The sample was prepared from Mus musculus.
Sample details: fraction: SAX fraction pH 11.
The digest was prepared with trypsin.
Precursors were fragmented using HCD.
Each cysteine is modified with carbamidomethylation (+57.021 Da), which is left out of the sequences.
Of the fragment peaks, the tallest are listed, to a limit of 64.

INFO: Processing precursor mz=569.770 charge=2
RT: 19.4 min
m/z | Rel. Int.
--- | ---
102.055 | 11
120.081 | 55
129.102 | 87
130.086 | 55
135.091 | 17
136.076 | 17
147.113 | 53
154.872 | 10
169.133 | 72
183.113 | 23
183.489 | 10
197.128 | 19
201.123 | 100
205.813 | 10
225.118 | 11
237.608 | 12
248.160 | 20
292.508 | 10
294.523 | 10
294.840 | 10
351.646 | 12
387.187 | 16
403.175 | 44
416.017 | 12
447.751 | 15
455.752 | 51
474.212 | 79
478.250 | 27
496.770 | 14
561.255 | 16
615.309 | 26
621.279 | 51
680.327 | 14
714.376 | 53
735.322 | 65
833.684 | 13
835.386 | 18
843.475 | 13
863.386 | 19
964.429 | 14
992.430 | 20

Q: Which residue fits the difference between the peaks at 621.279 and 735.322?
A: The match is asparagine (N): gap 114.043, residue mass 114.043.

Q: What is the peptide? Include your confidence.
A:
1. RMDAFNQEK - near certain, 99%

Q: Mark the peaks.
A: [(102.055, "immonium E"), (120.081, "immonium F"), (129.102, "y1-H2O"), (130.086, "y1-NH3"), (147.113, "y1"), (237.608, "b4++"), (387.187, "y3-NH3"), (403.175, "b3"), (474.212, "b4"), (561.255, "parent-NH3++"), (621.279, "b5"), (735.322, "b6"), (835.386, "a7"), (863.386, "b7"), (964.429, "a8"), (992.430, "b8")]

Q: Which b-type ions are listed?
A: b3, b4, b5, b6, b7 and b8.

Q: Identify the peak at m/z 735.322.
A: You are looking at b6 at m/z 735.322, which corresponds to the first 6 residues (RMDAFN), charge 1+.

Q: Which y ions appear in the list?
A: y1.

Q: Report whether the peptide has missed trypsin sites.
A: 1 missed, following R1.